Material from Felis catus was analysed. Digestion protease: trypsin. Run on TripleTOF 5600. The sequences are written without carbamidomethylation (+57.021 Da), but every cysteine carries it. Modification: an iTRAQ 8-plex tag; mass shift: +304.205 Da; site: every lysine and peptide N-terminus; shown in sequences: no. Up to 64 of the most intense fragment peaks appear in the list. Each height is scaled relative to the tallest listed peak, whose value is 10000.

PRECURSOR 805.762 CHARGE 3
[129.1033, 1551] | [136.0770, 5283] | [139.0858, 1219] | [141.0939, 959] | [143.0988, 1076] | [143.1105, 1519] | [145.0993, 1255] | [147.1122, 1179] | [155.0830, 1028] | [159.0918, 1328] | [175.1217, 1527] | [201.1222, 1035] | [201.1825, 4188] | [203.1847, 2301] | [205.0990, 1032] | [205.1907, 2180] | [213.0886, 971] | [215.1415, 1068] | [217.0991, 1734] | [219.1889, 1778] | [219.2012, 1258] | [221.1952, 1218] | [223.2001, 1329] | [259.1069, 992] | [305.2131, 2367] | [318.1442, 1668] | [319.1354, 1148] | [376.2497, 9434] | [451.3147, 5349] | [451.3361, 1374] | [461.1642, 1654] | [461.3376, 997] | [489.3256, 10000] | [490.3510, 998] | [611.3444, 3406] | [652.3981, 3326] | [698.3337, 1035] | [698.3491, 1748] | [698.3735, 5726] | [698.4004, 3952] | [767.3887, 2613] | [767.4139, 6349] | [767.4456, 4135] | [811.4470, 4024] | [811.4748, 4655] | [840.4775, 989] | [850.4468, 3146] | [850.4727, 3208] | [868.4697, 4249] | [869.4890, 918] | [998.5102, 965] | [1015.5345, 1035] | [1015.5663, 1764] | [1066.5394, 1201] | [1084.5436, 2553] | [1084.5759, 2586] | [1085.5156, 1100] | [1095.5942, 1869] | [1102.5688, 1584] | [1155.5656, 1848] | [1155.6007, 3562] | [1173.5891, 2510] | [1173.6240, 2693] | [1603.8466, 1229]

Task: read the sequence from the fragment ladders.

Precursor: m/z 805.762; charge: 3+; neutral mass: 2414.264 Da.

y series, C-terminal residue first, counted from water plus a proton (19.018):
y1 451.3147: +432.2969 = K(+304.21)
y2 611.3444: +160.0297 = C(+57.02)
y3 698.3735: +87.0291 = S
y4 811.4748: +113.1013 = L/I
MH+ exceeds the last y ion by 1603.80, corresponding to a gap of unknown composition

From the N-terminus, the b series, with one proton (1.007) as its origin:
b1 376.2497: +375.2424 = A with the terminal +304.21
b2 489.3256: +113.0759 = L/I
b3 652.3981: +163.0725 = Y
b4 767.4139: +115.0158 = D
b5 868.4697: +101.0558 = T
b6 1015.5345: +147.0648 = F
b7 1102.5688: +87.0343 = S
b8 1173.6240: +71.0552 = A

Joining the ladders at b 1173.6240 and y 811.4748: 431.18 = a gap of unknown composition

Reading, N- to C-terminus: ALYDTFSA[431.18]LSCK (unresolved stretches are given as masses). Leu and Ile weigh the same, so both are written L.

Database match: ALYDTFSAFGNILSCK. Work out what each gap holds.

- FGNI: calculated 431.217, observed 431.18
Calculated mass 2414.277 Da; observed 2414.264 Da.

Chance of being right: 99%
Assigned peaks:
b2 489.3256
b1 376.2497
b4 767.4139
y3 698.3735
y1 451.3147
imm Y 136.0770
y4 811.4748
b5 868.4697
b8-H2O 1155.6007
y2 611.3444
b3 652.3981
b5-H2O 850.4727
b8 1173.6240
b7-H2O 1084.5759
tag ion 305.2131
y7 1095.5942
b7 1102.5688
FGN internal 319.1354
LS internal 201.1222
b6 1015.5345
a2 461.3376
a5 840.4775